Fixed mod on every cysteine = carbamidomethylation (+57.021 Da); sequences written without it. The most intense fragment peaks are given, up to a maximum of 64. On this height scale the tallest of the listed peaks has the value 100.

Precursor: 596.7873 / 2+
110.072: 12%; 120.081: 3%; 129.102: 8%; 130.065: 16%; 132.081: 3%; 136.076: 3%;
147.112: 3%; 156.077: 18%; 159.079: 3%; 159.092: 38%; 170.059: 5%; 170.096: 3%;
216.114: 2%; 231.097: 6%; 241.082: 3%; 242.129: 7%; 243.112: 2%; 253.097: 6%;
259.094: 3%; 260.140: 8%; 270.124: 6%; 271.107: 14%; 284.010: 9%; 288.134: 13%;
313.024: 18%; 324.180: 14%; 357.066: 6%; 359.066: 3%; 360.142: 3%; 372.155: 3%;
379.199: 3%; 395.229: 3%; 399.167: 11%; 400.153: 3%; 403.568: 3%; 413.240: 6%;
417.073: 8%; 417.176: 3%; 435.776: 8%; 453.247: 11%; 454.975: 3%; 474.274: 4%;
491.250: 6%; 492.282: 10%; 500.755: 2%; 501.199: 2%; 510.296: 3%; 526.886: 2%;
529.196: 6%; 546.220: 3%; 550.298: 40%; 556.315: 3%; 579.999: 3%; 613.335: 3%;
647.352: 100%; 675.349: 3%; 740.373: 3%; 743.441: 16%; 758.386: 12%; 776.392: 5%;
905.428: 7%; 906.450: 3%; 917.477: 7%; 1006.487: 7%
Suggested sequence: WTEEPPPSLH - 99%
Calculated mass: 1191.5560 Da
Explained intensity: 61%
Bonds covered: 7 of 9
Protein match: Trafficking protein particle complex subunit 10 (TRAPPC10, P48553)
Species: Homo sapiens
Assigned peaks:
647.35: y(6)+
550.30: y(5)+
159.09: immonium W
156.08: y(1)+
324.18: y(6)++
288.13: b(2)+
758.39: y(7)-H2O+
110.07: immonium H
399.17: b(3)-H2O+
453.25: y(4)+
492.28: int(PPPSL)
260.14: a(2)+
905.43: y(8)+
1006.49: y(9)+
270.12: b(2)-H2O+
231.10: int(TE)
776.39: y(7)+
546.22: b(4)+
395.23: int(PPSL)
417.18: b(3)+
360.14: int(TEE)
241.08: int(EE-H2O)
379.20: int(PPPS)
259.09: int(EE)

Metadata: Taxonomy: Homo sapiens. The method of fragmentation was HCD.